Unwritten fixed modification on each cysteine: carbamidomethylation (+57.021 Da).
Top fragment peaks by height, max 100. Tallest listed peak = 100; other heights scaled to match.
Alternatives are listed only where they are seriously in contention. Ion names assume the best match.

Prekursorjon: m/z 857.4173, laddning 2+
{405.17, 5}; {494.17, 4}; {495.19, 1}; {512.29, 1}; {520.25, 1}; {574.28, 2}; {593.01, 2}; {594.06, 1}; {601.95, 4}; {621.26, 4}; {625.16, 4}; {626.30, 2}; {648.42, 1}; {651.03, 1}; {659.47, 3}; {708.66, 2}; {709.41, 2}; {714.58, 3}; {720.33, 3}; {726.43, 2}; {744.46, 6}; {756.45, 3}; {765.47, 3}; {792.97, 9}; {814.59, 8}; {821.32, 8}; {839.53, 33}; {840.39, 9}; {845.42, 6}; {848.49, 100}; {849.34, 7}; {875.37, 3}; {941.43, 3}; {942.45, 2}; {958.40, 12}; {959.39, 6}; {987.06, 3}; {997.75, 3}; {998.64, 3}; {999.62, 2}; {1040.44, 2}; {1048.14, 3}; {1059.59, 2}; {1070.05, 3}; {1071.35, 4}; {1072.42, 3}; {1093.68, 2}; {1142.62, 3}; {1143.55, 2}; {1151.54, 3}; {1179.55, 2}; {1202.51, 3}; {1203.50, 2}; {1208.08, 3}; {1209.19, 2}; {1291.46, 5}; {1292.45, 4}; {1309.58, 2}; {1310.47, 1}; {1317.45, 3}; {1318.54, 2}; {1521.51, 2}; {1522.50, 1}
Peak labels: 405.17: y(3)+, 494.17: b(5)-H2O+, 495.19: b(5)-H2O+ M+1, 601.95: y(10)++, 621.26: y(5)+, 625.16: b(6)-H2O+, 626.30: b(6)-H2O+ M+1, 659.47: y(11)++, 720.33: y(6)+, 744.46: y(13)++, 792.97: y(14)++, 821.32: y(7)+, 848.49: precursor-H2O++, 875.37: b(8)-H2O+, 941.43: y(8)-NH3+, 942.45: y(8)-NH3+ M+1, 958.40: y(8)+, 959.39: y(8)+ M+1, 1071.35: y(9)+, 1072.42: y(9)+ M+1, 1202.51: y(10)+, 1203.50: y(10)+ M+1, 1291.46: b(12)-H2O+, 1292.45: b(12)-H2O+ M+1, 1309.58: b(12)+, 1310.47: b(12)+ M+1, 1317.45: y(11)+, 1318.54: y(11)+ M+1
Assignment: EPAVDMLHTVTDMVR (confident, 99%)
Mods: none
Elemental formula: C72H120N20O24S2
Calculated monoisotopic mass: 1712.8226 Da
Share of listed intensity explained: 62%
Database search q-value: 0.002
Neutral mass: 1712.820 Da
Residues the ladder does not order: A3-V4, T11-D12, M13-R15

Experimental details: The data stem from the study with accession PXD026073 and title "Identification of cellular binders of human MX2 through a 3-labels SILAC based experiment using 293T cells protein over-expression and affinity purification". The sample analysed here came from Homo sapiens. Recorded for this sample: strain: 293T; material: cell lysate; extract: streptavidin affinity purification. Protein digestion was performed with trypsin. The peptides were measured on LTQ Orbitrap Velos. Fragments were measured at unit resolution, so match them within 0.5 m/z.